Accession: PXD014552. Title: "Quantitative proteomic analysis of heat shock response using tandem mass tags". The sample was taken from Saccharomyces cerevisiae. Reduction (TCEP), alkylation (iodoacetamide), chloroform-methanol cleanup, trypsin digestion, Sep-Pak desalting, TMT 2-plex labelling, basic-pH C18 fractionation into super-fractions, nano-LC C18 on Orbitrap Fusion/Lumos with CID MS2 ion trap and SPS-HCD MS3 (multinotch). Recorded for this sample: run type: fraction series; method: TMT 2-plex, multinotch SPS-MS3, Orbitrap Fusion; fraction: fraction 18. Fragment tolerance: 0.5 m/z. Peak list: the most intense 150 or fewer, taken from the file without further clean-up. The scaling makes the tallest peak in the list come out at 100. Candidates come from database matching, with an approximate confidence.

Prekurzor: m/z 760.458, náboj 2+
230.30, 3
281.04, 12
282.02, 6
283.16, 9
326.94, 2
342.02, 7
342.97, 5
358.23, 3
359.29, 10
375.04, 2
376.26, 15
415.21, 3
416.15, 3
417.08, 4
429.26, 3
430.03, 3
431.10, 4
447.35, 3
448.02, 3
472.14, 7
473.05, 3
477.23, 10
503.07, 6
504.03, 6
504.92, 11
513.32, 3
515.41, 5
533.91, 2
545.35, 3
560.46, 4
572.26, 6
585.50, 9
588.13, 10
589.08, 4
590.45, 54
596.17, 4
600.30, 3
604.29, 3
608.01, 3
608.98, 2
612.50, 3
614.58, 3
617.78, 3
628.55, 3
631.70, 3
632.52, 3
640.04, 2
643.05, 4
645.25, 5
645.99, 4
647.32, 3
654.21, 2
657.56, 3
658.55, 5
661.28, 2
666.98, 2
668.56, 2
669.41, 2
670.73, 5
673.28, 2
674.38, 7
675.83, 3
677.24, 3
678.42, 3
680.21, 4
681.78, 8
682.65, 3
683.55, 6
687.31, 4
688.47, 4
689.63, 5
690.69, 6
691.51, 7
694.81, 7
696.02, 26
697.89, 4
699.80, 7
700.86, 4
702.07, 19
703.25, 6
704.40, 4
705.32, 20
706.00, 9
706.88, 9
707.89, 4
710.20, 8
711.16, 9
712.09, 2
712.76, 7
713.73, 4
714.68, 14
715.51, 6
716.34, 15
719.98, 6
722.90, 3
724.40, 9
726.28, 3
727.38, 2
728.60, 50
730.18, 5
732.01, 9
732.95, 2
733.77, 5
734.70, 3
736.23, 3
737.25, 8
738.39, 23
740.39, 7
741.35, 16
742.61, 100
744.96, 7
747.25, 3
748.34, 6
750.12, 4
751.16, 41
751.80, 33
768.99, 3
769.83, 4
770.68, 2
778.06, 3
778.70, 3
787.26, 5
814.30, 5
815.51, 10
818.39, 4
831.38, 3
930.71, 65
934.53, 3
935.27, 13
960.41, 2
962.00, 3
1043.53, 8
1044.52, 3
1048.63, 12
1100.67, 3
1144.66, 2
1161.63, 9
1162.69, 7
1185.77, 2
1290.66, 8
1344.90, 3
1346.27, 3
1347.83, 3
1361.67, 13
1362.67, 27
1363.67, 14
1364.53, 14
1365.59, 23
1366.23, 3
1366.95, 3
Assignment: [+229.1629]-ELK[+114.0429]SELTK[+229.1629]
Probability correct: 95%
Lower-ranked matches: n/a
Chemical formula: C61[13C]8H120N14[15N]2O21 | Protein match: Protein MSN5 (MSN5, P52918) | Organism: Saccharomyces cerevisiae | Neutral mass: 1518.901 Da | Residues the ladder does not order: S4-E5
Matched peaks:
mz,ion
359.29,b1
376.26,y1
477.23,y2
590.45,y3
714.68,b3
715.51,b3 isotope
751.16,precursor-H2O(2+)
930.71,b5
1043.53,b6
1044.52,b6 isotope
1048.63,y6
1161.63,y7
1162.69,y7 isotope